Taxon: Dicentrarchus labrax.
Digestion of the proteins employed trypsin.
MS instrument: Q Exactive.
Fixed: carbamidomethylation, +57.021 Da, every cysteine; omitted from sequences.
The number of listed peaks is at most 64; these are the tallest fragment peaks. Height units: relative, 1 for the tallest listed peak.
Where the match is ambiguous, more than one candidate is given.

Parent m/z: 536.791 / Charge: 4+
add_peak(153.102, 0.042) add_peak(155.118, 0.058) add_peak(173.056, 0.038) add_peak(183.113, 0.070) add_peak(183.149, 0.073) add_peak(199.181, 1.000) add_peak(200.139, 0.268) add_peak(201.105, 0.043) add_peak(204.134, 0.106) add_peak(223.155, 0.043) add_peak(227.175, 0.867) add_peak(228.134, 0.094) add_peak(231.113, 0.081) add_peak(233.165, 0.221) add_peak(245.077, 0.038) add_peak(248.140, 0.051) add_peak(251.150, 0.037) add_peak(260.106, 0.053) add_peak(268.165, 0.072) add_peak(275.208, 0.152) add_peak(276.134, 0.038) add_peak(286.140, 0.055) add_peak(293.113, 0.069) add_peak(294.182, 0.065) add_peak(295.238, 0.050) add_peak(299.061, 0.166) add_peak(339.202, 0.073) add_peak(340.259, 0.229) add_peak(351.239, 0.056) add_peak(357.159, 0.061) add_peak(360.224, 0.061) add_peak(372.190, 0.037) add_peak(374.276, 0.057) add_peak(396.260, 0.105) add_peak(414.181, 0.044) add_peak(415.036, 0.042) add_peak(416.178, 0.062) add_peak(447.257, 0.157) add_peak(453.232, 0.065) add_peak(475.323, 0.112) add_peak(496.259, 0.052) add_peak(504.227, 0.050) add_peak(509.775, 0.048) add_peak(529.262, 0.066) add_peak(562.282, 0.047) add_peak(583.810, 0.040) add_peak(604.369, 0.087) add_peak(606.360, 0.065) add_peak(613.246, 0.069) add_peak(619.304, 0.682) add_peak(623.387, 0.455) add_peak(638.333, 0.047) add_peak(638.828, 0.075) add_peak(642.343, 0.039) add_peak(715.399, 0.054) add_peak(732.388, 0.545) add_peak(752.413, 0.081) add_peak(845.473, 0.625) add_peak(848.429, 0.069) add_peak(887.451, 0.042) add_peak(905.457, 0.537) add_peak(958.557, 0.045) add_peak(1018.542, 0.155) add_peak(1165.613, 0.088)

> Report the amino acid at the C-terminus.
Lysine, written K.

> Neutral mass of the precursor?
2143.135 Da, the result of (m/z minus 1.00728) times 4.

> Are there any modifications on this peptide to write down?
No reportable modification.

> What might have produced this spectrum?
NLKPLGPMQFLGDEETVKK
Match confidence: 0.99

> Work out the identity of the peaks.
200.139 [a2], 228.134 [b2], 268.165 [internal PLG], 275.208 [y2], 286.140 [internal LGD], 339.202 [b3-NH3], 357.159 [internal PMQ], 374.276 [y3], 396.260 [internal KPLG], 414.181 [internal GPMQ], 453.232 [y8 2+], 475.323 [y4], 496.259 [internal PLGPM], 504.227 [internal PMQF], 509.775 [y9 2+], 604.369 [y5], 606.360 [b6-NH3], 623.387 [b6], 638.333 [y11-H2O 2+], 638.828 [y11-NH3 2+], 715.399 [y6-H2O], 848.429 [y7], 887.451 [y8-H2O], 905.457 [y8], 1018.542 [y9], 1165.613 [y10]

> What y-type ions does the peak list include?
y2, y3, y4, y5, y7, y8, y9 and y10.

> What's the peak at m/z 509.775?
The annotation at m/z 509.775 is y9 2+, which stands for the last 9 residues (LGDEETVKK), charge 2+.

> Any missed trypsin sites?
Uncut after K18; total 1.